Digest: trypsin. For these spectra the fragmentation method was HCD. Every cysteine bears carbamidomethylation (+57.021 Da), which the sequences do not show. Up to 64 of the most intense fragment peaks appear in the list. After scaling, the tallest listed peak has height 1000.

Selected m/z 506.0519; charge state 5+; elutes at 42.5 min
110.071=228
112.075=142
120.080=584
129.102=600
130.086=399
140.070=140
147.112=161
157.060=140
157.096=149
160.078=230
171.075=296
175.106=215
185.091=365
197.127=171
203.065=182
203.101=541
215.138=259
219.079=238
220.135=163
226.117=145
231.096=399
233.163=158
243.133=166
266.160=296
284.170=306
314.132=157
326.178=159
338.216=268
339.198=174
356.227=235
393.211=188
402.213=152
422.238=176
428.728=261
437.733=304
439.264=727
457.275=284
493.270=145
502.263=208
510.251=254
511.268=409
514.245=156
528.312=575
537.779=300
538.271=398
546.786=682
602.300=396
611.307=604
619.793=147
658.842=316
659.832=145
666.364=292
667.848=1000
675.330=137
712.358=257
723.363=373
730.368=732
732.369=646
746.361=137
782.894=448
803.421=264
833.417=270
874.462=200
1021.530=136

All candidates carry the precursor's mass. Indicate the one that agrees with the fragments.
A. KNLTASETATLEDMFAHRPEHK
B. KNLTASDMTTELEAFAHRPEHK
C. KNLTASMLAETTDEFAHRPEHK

B, sequence KNLTASDMTTELEAFAHRPEHK.

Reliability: confident
Identified fragments: 110.071 = imm(H), 120.080 = imm(F), 129.102 = y1-H2O, 130.086 = y1-NH3, 147.112 = y1, 175.106 = internal-TT-CO, 185.091 = internal-TT-H2O, 197.127 = internal-LT-H2O, 203.065 = internal-SD, 203.101 = internal-TT, 215.138 = internal-LT, 220.135 = b4-H2O++, 226.117 = b2-NH3, 231.096 = internal-TE, 243.133 = internal-EL, 266.160 = y2-H2O, 284.170 = y2, 338.216 = b3-H2O, 339.198 = b3-NH3, 356.227 = b3, 393.211 = y6-H2O++, 402.213 = y6++, 428.728 = y7-H2O++, 437.733 = y7++, 439.264 = b4-H2O, 457.275 = b4, 502.263 = y8-H2O++, 511.268 = y8++, 528.312 = b5, 537.779 = y9-H2O++, 538.271 = y9-NH3++, 546.786 = y9++, 602.300 = y10-H2O++, 611.307 = y10++, 658.842 = y11-H2O++, 666.364 = y5, 667.848 = y11++, 712.358 = b7-H2O, 723.363 = y12-H2O++, 730.368 = b7, 732.369 = y12++, 782.894 = y13++, 803.421 = y6, 833.417 = y14++, 874.462 = y7, 1021.530 = y8